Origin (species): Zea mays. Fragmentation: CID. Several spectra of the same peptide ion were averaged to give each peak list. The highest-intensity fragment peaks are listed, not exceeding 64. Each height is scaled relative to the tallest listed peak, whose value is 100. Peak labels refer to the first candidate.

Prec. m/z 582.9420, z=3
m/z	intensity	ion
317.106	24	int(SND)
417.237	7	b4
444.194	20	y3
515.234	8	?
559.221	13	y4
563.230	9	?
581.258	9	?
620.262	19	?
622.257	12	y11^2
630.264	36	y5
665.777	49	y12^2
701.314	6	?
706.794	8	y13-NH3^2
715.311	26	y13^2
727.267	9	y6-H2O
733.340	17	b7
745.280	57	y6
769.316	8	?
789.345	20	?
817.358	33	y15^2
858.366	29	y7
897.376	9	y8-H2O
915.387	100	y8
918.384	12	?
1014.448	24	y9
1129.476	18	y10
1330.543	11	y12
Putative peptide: IGFVSNDVGLDADHC[+57.0215]K, confident, 99%
PTMs: carbamidomethylation on C15 | Chemical formula: C74H115N21O26S | Monoisotopic mass: 1745.8043 Da | Explained intensity: 85% | Cleavages seen: 12 of 15 | Order not fixed by the main ion series: G2-F3, H14-K16